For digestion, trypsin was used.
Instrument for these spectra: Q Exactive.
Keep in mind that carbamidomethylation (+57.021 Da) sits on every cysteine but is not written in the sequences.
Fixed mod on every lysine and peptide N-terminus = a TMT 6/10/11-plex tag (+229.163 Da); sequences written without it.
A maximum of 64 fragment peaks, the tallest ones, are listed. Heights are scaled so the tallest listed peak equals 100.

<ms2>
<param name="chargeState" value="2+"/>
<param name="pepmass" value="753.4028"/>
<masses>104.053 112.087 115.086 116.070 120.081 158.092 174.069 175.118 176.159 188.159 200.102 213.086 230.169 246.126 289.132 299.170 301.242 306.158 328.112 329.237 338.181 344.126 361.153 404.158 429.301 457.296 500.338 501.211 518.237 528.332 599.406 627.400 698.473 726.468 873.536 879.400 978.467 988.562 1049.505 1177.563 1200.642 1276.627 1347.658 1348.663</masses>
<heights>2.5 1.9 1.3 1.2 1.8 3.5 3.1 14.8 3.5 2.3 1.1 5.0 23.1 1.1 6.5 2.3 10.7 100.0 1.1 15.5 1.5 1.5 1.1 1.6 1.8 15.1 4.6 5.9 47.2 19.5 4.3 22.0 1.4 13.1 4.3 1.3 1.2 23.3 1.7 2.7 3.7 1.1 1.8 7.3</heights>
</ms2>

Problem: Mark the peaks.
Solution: y(1) 175.118, y(2) 306.158, y(4) 518.237, y(7) 879.400, y(8) 978.467, y(9) 1049.505, y(10) 1177.563, b(1) 329.237, b(2) 457.296, b(3) 528.332, b(4) 627.400, b(5) 726.468, b(6) 873.536, b(7) 988.562, b(9) 1200.642, y(1)-NH3 158.092, y(2)-NH3 289.132, y(3)-NH3 404.158, y(4)-NH3 501.211, a(1) 301.242, a(2) 429.301, a(3) 500.338, a(4) 599.406, a(5) 698.473, QA internal 200.102, DP internal 213.086, QAV internal 299.170, DPD internal 328.112, PDM internal 344.126, imm M 104.053, imm R-NH3 112.087, imm F 120.081, whole tag 230.169

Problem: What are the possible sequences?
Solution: VQAVVFDPDMR
Estimated confidence: high

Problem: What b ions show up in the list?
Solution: b1, b2, b3, b4, b5, b6, b7 and b9.